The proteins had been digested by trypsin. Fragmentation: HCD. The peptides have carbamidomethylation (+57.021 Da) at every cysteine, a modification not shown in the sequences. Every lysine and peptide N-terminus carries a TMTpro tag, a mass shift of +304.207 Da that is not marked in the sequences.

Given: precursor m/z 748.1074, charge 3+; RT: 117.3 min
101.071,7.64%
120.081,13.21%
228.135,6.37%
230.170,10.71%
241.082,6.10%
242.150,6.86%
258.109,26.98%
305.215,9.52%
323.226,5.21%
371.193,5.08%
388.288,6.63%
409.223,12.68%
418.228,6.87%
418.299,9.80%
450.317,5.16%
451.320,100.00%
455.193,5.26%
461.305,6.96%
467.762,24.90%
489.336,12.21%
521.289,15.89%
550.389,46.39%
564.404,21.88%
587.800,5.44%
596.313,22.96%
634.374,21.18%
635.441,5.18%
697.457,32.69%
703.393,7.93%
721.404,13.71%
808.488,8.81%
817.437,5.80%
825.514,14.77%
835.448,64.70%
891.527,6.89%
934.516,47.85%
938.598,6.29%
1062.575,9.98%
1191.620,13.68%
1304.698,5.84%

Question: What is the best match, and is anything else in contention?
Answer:
- TDLSNVQELLQFVK, 99%

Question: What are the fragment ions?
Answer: {"451.320": "y1", "835.448": "b5", "934.516": "b6", "550.389": "y2", "697.457": "y3", "258.109": "internal-QE", "634.374": "b3", "521.289": "b2", "825.514": "y4", "721.404": "b4", "1191.620": "b8", "120.081": "immonium F", "1062.575": "b7", "305.215": "tag ion", "808.488": "y4-NH3", "703.393": "b4-H2O", "101.071": "immonium Q", "242.150": "internal-LQ", "228.135": "internal-VQ", "938.598": "y5", "1304.698": "b9", "817.437": "b5-H2O", "371.193": "internal-QEL"}